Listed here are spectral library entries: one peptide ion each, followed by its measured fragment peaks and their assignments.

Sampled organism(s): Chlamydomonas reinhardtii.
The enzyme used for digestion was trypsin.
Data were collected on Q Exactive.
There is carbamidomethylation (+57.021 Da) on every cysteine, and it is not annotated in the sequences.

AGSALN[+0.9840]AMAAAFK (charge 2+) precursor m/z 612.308
(269.127) 33 <b(4)-H2O>
(291.959) 8
(294.163) 13
(294.185) 17 <y(2)>
(355.220) 8
(365.219) 18 <y(3)>
(372.174) 3
(372.226) 8 <a(5)>
(400.223) 24 <b(5)>
(426.177) 7
(436.253) 8 <y(4)>
(442.210) 7
(456.193) 5
(469.243) 3 <y(9)++>
(475.253) 9
(489.211) 7
(507.296) 14 <y(5)>
(515.200) 5
(518.258) 6
(518.760) 10
(531.223) 9
(539.284) 12
(558.286) 5 <a(7)>
(562.324) 9
(568.281) 6 <b(7)-H2O>
(568.308) 6
(586.280) 9 <b(7)>
(589.241) 6
(603.800) 21 <precursor-NH3++>
(604.324) 9
(638.306) 5
(638.333) 34 <y(6)>
(646.215) 6
(647.224) 7
(658.330) 5
(664.345) 14
(666.318) 6
(670.305) 6
(682.326) 7
(703.287) 6
(709.374) 40 <y(7)>
(728.297) 8
(771.430) 7
(786.434) 10
(793.379) 20
(793.915) 10
(802.377) 7
(804.465) 4
(824.394) 100 <y(8)>
(824.960) 10
(825.365) 4
(825.813) 4
(826.735) 4
(827.369) 6
(889.449) 6
(906.464) 4
(932.501) 9
(937.476) 58 <y(9)>
(979.512) 2
(991.468) 5
(1008.515) 18 <y(10)>
(1092.524) 5
(1095.538) 6 <y(11)>
(1098.541) 5
Conf.: 99%